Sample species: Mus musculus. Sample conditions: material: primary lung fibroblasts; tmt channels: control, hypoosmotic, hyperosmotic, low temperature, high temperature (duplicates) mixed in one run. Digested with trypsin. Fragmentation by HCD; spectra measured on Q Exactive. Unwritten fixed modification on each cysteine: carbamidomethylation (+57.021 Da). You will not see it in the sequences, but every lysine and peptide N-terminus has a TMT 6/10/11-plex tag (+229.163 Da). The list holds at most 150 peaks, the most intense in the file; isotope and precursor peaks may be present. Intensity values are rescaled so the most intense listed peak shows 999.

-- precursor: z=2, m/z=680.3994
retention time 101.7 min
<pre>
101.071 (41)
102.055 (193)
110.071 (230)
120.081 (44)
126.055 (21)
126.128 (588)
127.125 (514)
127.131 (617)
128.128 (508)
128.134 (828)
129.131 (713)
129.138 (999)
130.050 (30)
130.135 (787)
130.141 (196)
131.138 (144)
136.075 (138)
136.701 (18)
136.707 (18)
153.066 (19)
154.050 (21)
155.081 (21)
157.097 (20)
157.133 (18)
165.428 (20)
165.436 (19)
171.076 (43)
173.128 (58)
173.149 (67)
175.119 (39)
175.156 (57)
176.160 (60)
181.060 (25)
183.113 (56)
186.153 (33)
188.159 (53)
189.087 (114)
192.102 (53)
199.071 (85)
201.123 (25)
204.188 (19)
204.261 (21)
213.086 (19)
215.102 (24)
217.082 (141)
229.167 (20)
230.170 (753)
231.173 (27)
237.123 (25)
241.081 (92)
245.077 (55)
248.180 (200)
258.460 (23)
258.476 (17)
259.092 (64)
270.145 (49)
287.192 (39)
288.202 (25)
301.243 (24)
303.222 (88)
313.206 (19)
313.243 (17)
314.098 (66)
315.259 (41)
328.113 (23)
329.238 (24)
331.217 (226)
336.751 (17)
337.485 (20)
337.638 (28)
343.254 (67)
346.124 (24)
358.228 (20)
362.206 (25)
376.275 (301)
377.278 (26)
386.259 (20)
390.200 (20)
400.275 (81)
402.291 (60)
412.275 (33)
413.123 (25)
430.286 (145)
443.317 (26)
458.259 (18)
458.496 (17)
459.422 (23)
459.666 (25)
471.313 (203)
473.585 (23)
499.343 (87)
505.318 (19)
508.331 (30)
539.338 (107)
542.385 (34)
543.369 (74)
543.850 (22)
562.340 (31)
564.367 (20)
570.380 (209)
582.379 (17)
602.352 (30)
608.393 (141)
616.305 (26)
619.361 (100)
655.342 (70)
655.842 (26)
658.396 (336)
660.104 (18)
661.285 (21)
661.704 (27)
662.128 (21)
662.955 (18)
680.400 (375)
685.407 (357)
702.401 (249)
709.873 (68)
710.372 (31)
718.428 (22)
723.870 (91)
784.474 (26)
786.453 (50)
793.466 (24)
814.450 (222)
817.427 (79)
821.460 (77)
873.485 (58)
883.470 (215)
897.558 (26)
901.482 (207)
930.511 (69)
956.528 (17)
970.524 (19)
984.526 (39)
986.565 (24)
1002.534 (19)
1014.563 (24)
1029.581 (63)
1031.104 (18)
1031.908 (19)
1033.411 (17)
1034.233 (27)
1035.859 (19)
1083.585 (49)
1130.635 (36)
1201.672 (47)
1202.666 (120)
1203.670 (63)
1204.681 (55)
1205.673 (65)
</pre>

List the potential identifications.
TVLDYYK
Assignment confidence: near certain

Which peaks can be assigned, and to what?
* 126.13 = reporter ion
* 127.13 = reporter ion
* 127.13 = reporter ion
* 128.13 = reporter ion
* 128.13 = reporter ion
* 129.13 = reporter ion
* 129.14 = reporter ion
* 130.14 = reporter ion
* 130.14 = reporter ion
* 131.14 = reporter ion
* 136.08 = Imm-Y
* 230.17 = tag ion
* 231.17 = tag ion M+1
* 303.22 = a1+
* 331.22 = b1+
* 376.28 = y1+
* 377.28 = y1+ M+1
* 402.29 = a2+
* 412.28 = b2-H2O+
* 430.29 = b2+
* 539.34 = y2+
* 543.37 = b3+
* 658.40 = b4+
* 680.40 = precursor++
* 702.40 = y3+
* 793.47 = a5+
* 817.43 = y4+
* 821.46 = b5+
* 930.51 = y5+
* 956.53 = a6+
* 984.53 = b6+
* 1029.58 = y6+

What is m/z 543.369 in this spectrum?
m/z 543.369 is b3+: the first 3 residues (TVL), charge 1+.

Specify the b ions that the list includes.
b1, b2, b3, b4, b5 and b6.